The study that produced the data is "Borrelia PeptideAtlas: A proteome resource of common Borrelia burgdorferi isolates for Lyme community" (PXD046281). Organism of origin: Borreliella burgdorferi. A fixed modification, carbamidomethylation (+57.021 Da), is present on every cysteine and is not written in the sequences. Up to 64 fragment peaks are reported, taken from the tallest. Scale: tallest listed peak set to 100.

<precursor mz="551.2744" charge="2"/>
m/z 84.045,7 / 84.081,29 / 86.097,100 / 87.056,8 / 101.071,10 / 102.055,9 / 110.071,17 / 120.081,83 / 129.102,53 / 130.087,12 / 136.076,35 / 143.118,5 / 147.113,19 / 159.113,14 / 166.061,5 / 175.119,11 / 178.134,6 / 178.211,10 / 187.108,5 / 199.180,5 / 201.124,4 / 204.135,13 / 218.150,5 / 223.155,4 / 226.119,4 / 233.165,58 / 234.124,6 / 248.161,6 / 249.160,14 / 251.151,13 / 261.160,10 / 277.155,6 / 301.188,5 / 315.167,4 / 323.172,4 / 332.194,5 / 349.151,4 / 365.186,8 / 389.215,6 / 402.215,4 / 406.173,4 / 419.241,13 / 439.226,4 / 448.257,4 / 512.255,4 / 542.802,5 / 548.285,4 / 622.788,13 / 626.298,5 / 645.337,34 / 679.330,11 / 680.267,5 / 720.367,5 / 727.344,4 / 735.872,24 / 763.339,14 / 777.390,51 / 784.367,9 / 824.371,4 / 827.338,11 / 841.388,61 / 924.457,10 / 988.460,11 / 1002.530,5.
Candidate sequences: {"LFGGTNFM(+15.99)AK": "99%"}
Modifications: oxidation on M8
Molecular formula: C50H76N12O14S
Monoisotopic mass: 1100.5325 Da
Intensity explained: 59%
Cleavages seen: 9 of 9
Neutral mass: 1100.534 Da
Residues the ladder does not order: none
Annotation: 84.081 [K-NH3 immonium], 86.097 [L/I immonium], 87.056 [N immonium], 120.081 [F immonium], 129.102 [y1-H2O], 130.087 [y1-NH3], 147.113 [y1], 201.124 [y2-NH3], 218.150 [y2], 233.165 [a2], 261.160 [b2], 301.188 [y3-CH4SO], 365.186 [y3], 448.257 [y4-CH4SO], 512.255 [y4], 626.298 [y5], 720.367 [y7-CH4SO], 727.344 [y6], 777.390 [y8-CH4SO], 784.367 [y7], 841.388 [y8], 924.457 [y9-CH4SO], 988.460 [y9]